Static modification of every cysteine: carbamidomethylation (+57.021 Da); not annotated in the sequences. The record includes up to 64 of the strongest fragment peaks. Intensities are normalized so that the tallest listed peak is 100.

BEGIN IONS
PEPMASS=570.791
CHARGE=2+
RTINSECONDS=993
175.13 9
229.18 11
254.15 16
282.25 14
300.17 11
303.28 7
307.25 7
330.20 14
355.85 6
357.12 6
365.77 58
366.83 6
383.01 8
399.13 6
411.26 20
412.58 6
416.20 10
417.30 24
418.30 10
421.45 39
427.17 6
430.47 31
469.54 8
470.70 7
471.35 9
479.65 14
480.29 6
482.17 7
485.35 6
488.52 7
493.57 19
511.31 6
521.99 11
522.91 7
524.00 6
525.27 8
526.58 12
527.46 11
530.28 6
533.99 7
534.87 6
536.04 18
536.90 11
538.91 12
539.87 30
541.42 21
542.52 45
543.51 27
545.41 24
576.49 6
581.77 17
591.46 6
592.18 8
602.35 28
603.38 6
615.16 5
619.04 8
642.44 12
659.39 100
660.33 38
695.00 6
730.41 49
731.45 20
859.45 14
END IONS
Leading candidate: (pyro)-QAVEAGGQNKR
Confidence: 0.99
Competing matches: none found
Mods: cyclisation to pyroglutamate on the N-terminus; Chemical formula: C46H77N17O17; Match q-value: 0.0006; From protein: WW domain-containing protein (TCDM_00784, V5C0J7); Organism: Trypanosoma cruzi; Neutral mass: 1139.567 Da
Fragment matches: 175.13 -> y1, 254.15 -> a3, 282.25 -> b3, 303.28 -> y2, 330.20 -> y6++, 365.77 -> y7++, 411.26 -> b4, 417.30 -> y3, 421.45 -> y8-H2O++, 430.47 -> y8++, 482.17 -> b5, 511.31 -> a6, 545.41 -> y4, 602.35 -> y5, 603.38 -> y5 iso1, 659.39 -> y6, 660.33 -> y6 iso1, 730.41 -> y7, 731.45 -> y7 iso1, 859.45 -> y8

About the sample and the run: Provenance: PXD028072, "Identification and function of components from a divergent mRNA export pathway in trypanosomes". This sample is of Trypanosoma cruzi Dm28c origin. The study looks for protein interactors of the mRNA export factors TcSub2 and TceIF4AIII in Trypanosoma cruzi, to find new parts of the trypanosome mRNA maturation and export machinery. Each bait purification is paired with a wild-type control purification. Sample conditions: strain: Dm28c; treatment: pull-down bait TceIF4AIII. Digestion of the proteins employed trypsin. Measured on LTQ Orbitrap XL ETD. Fragment m/z values are accurate only to about 0.5.